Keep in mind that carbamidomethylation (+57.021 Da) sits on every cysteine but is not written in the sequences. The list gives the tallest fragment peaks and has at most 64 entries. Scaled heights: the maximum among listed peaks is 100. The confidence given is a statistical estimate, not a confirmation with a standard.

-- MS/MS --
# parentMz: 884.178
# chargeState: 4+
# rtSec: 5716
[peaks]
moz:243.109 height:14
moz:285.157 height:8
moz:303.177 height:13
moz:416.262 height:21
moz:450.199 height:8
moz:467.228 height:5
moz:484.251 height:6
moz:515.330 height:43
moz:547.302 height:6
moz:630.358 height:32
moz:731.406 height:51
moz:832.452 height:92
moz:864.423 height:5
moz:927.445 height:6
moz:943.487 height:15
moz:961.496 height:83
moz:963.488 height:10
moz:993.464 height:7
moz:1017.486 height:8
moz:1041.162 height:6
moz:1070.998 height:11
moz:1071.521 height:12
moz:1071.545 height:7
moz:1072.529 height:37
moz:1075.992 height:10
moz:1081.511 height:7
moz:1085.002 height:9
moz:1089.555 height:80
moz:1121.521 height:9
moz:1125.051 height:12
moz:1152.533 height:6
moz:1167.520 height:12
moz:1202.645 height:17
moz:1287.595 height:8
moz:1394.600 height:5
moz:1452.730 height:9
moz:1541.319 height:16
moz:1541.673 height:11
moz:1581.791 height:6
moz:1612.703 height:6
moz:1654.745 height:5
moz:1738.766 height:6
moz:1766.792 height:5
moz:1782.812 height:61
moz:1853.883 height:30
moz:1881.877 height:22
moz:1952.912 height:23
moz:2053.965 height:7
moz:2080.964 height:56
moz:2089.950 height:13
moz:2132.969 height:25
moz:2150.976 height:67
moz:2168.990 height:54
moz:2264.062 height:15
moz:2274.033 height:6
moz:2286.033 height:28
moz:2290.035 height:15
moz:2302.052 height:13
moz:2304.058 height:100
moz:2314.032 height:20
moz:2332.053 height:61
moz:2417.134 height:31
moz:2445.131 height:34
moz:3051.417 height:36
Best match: unidentified
Neutral mass: 3532.683 Da

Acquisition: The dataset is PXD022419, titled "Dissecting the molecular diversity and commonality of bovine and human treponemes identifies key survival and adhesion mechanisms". Sample details: organism: Treponema phagedenis; material: cell pellet. The protease here was trypsin. The data come from Q Exactive.